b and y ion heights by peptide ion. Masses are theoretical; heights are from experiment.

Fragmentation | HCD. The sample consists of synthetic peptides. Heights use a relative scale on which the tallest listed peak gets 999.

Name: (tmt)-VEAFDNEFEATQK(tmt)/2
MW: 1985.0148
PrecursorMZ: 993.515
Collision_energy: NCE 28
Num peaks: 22
329.2386 709 b(1)
376.2757 629 y(1)
458.2812 749 b(2)
504.3343 340 y(2)
529.3184 509 b(3)
605.3820 400 y(3)
676.4191 669 y(4)
791.4137 999 b(5)
805.4617 230 y(5)
905.4566 130 b(6)
952.5301 300 y(6)
1034.4993 270 b(7)
1081.5728 100 y(7)
1181.5676 120 b(8)
1195.6156 549 y(8)
1310.6102 330 b(9)
1381.6473 100 b(10)
1457.7109 120 y(10)
1482.6949 60 b(11)
1528.7480 140 y(11)
1610.7535 40 b(12)
1657.7906 90 y(12)

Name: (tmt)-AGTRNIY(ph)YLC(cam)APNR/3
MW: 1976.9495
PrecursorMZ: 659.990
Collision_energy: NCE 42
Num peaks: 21
175.1190 999 y(1)
229.1295 120 y(4)^2+
301.2073 100 b(1)
308.1924 370 b(4)^2+
358.2288 100 b(2)
365.2139 280 b(5)^2+
386.2146 450 y(3)
421.7559 210 b(6)^2+
457.2518 380 y(4)
459.2765 210 b(3)
543.2708 400 b(7)^2+
615.3776 80 b(4)
617.2824 480 y(5)
624.8024 390 b(8)^2+
681.3444 190 b(9)^2+
730.3665 290 y(6)
761.3598 70 b(10)^2+
893.4298 320 y(7)
902.4261 50 b(13)^2+
1136.4595 120 y(8)
1249.5436 50 y(9)

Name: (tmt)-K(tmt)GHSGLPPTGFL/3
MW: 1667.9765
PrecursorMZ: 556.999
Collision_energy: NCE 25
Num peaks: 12
132.1019 70 y(1)
279.1703 120 y(2)
336.1918 20 y(3)
463.2846 20 b(5)^2+
519.8267 619 b(6)^2+
534.2922 10 y(5)
568.3530 80 b(7)^2+
631.3450 120 y(6)
667.4033 220 b(9)^2+
695.9140 999 b(10)^2+
769.4482 260 b(11)^2+
1038.6460 60 b(6)